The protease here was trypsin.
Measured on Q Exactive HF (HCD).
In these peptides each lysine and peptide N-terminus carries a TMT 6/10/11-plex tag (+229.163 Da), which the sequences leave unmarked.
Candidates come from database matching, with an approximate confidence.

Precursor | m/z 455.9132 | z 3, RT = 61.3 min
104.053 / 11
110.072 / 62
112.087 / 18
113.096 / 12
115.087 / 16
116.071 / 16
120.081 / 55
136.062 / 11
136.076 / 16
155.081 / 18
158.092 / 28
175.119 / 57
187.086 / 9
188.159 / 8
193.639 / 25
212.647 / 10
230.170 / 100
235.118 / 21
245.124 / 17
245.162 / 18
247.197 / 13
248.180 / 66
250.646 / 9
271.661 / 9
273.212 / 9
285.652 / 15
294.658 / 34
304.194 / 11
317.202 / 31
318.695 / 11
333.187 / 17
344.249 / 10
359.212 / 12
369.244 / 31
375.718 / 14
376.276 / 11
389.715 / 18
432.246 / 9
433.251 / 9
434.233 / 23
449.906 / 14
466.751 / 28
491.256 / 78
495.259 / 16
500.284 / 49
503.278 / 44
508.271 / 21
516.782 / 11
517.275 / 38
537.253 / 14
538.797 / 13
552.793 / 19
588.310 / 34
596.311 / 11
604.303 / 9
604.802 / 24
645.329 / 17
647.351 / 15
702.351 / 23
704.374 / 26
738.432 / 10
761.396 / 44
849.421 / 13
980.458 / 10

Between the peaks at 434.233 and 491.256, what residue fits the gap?
A gap of 57.023 fits glycine (G), residue mass 57.021.

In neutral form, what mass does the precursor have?
The calculation (m/z − 1.00728) × 3 returns 1364.718 Da.

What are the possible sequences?
RMFGGPGTASR
How sure: 99%

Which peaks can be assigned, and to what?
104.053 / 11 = immonium M
110.072 / 62 = ?
112.087 / 18 = immonium R-NH3
113.096 / 12 = ?
115.087 / 16 = ?
116.071 / 16 = ?
120.081 / 55 = immonium F
136.062 / 11 = ?
136.076 / 16 = ?
155.081 / 18 = int(GP)
158.092 / 28 = y1-NH3
175.119 / 57 = y1
187.086 / 9 = ?
188.159 / 8 = ?
193.639 / 25 = b1++
212.647 / 10 = ?
230.170 / 100 = cleaved tag
235.118 / 21 = ?
245.124 / 17 = y2-NH3
245.162 / 18 = ?
247.197 / 13 = ?
248.180 / 66 = ?
250.646 / 9 = b2-NH3++
271.661 / 9 = ?
273.212 / 9 = ?
285.652 / 15 = y6-H2O++
294.658 / 34 = y6++
304.194 / 11 = ?
317.202 / 31 = ?
318.695 / 11 = ?
333.187 / 17 = y3
344.249 / 10 = ?
359.212 / 12 = ?
369.244 / 31 = ?
375.718 / 14 = ?
376.276 / 11 = ?
389.715 / 18 = b5++
432.246 / 9 = ?
433.251 / 9 = ?
434.233 / 23 = y4
449.906 / 14 = p-H2O+++
466.751 / 28 = b7++
491.256 / 78 = y5
495.259 / 16 = ?
500.284 / 49 = b2-NH3
503.278 / 44 = ?
508.271 / 21 = b8-H2O++
516.782 / 11 = ?
517.275 / 38 = b8++
537.253 / 14 = ?
538.797 / 13 = ?
552.793 / 19 = b9++
588.310 / 34 = y6
596.311 / 11 = b10++
604.303 / 9 = ?
604.802 / 24 = ?
645.329 / 17 = y7
647.351 / 15 = b3-NH3
702.351 / 23 = y8
704.374 / 26 = b4-NH3
738.432 / 10 = ?
761.396 / 44 = b5-NH3
849.421 / 13 = y9
980.458 / 10 = y10